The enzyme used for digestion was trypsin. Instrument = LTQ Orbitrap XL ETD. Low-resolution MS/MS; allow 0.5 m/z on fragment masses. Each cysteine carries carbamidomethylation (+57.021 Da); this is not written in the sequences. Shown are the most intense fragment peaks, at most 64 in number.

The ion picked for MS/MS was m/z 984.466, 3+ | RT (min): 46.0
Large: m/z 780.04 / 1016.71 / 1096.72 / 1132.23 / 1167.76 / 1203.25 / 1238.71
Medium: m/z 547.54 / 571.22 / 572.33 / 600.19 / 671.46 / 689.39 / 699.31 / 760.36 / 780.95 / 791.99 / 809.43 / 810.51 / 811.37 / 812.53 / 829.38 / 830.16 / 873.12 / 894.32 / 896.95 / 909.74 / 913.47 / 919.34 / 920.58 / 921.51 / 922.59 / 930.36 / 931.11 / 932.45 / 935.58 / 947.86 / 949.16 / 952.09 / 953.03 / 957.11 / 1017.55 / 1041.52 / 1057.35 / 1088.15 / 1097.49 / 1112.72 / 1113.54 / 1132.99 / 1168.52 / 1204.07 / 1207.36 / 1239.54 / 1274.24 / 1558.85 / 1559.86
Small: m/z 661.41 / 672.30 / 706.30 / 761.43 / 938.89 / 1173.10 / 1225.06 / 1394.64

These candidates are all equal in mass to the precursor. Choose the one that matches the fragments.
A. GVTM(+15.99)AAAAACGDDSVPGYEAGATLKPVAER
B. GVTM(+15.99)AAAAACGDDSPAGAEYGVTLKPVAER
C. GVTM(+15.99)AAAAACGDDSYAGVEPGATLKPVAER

A, GVTM(+15.99)AAAAACGDDSVPGYEAGATLKPVAER.

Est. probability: 99%
Fragment assignments:
m/z 571.22: y(5)
m/z 699.31: y(6)
m/z 812.53: y(7)
m/z 913.47: y(8)
m/z 1041.52: y(10)
m/z 1112.72: y(11)
m/z 1558.85: y(15)
m/z 780.04: y(15)++
m/z 829.38: y(16)++
m/z 873.12: y(17)++
m/z 930.36: y(18)++
m/z 1016.71: y(20)++
m/z 1096.72: y(21)++
m/z 1132.23: y(22)++
m/z 1167.76: y(23)++
m/z 1203.25: y(24)++
m/z 1238.71: y(25)++
m/z 1274.24: y(26)++
m/z 689.39: b(8)
m/z 760.36: b(9)
m/z 1207.36: b(13)
m/z 920.58: b(19)++ or b(10)
m/z 761.43: b(9) iso1